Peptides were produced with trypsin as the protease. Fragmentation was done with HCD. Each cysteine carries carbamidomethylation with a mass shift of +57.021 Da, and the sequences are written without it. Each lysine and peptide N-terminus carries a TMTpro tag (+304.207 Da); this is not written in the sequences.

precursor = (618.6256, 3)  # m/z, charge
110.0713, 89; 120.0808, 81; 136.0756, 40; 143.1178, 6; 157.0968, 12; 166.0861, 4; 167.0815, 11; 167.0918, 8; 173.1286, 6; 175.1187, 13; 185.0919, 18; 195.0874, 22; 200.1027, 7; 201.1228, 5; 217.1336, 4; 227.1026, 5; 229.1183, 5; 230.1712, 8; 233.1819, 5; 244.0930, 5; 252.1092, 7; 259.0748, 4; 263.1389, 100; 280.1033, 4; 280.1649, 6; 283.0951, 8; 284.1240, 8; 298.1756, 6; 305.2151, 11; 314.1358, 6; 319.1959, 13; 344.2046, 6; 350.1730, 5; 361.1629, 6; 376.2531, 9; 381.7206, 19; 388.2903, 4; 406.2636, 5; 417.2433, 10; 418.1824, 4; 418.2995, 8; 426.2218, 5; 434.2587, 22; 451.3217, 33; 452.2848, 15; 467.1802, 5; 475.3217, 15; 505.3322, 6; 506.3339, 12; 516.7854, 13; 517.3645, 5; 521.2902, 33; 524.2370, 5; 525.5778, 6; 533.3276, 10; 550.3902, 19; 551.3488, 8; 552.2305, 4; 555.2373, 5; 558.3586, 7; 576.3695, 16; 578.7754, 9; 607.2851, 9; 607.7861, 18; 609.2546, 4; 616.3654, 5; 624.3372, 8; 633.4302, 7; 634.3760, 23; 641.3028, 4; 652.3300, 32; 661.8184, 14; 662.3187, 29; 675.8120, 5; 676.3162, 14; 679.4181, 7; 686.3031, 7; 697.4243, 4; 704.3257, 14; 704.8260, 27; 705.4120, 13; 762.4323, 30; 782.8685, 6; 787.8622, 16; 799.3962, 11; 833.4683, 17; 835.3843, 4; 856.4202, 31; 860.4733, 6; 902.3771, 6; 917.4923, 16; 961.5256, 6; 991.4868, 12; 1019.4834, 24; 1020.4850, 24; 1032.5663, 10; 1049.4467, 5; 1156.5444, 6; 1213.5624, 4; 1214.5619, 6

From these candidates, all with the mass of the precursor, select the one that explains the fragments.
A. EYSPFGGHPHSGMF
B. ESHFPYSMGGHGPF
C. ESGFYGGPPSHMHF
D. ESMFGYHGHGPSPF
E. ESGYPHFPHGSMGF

D, which is ESMFGYHGHGPSPF. Matched b and y ions: 2 for A, 5 for B, 3 for C, 17 for D and 3 for E.

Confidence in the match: 99%
Matched peaks:
y2 263.1389
imm H 110.0713
imm F 120.0808
imm Y 136.0756
b2 521.2902
b3 652.3300
b5 856.4202
b6 1019.4834
b6 iso1 1020.4850
b1 434.2587
int HG 195.0874
int PS 185.0919
b10^2 704.3257
int PS-CO 157.0968
a6 991.4868
b4 799.3962
intact tag 305.2151
int PS-H2O 167.0815
b8^2 607.2851
b7^2 578.7754
a3 624.3372
int HG-CO 167.0918
int GHG 252.1092
b8 iso1 1214.5619
b7 1156.5444
a1 406.2636
y3 350.1730
b9^2 675.8120
b8 1213.5624
y1 166.0861
y6 641.3028
y8 835.3843